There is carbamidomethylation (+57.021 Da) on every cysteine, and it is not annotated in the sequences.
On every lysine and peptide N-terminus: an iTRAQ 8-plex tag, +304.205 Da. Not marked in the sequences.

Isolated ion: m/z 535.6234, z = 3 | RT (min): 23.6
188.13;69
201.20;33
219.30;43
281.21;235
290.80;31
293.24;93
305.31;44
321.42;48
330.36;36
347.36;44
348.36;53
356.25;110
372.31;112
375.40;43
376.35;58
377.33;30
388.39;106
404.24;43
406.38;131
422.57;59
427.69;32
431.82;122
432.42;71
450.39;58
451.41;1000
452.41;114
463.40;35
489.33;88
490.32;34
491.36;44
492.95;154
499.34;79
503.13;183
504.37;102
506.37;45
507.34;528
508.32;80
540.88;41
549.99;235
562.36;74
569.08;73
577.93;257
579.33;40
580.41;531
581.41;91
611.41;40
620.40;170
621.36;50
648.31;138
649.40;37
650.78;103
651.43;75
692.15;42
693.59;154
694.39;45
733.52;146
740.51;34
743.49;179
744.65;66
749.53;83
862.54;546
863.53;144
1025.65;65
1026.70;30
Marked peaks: {"y1": 451.41, "b5": 862.54, "y2": 580.41, "b2": 507.34, "b7++": 577.93, "y6++": 549.99, "y3": 743.49, "b4": 733.52, "b5 isotope": 863.53, "b1": 406.38, "b5++": 431.82, "y1 isotope": 452.41, "y3++": 372.31, "y2 isotope": 581.41, "b2-H2O": 489.33, "b2 isotope": 508.32, "y2-H2O": 562.36, "y3 isotope": 744.65, "b6": 1025.65, "b2-H2O isotope": 490.32, "y2++": 290.80, "b6 isotope": 1026.70}
Potential peptides:
1. TTPEEYEK (confidence 98%)
Modifications: only the fixed ones
Theoretical neutral mass: 1603.8555 Da
Share of listed intensity explained: 60%
Bonds covered: 6 of 7

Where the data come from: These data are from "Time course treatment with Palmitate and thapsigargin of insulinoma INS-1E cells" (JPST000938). Species sampled: Rattus rattus. Sample details: material: INS-1E insulinoma cells; strain: INS-1E. Protein cleavage by trypsin. The instrument was LTQ Orbitrap Velos, and the fragmentation method was CID. The fragment scans are low resolution (about ±0.5 m/z).